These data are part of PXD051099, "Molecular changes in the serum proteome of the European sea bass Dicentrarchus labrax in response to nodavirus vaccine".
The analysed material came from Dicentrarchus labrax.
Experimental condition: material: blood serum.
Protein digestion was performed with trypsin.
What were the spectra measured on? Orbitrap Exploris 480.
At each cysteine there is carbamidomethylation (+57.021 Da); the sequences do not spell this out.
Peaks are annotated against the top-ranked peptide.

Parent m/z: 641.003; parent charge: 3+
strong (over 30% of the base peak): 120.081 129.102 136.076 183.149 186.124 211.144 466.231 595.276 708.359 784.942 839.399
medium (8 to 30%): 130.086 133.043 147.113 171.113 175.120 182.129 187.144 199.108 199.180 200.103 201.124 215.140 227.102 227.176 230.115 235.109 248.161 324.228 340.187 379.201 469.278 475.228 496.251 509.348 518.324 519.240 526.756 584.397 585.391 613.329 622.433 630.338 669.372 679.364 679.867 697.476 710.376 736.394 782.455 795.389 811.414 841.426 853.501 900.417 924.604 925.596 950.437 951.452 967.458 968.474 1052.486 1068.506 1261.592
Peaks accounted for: 129.102 y1-H2O; 839.399 y7; 708.359 y6; 595.276 y5; 466.231 y4; 967.458 y8; 147.113 y1; 248.161 y2; 622.433 b6; 133.043 C(cam) immonium; 950.437 y8-NH3; 1068.506 y9; 509.348 b5; 853.501 b8; 324.228 PII internal; 130.086 y1-NH3; 782.455 b7; 379.201 y3; 475.228 y8-H2O^2+; 171.113 b2
Potential peptides:
#1 IGKPIICATQMLESMTK [99%]
Formula: C82H145N21O25S3
Theoretical neutral mass: 1919.9883 Da
Intensity explained: 44%
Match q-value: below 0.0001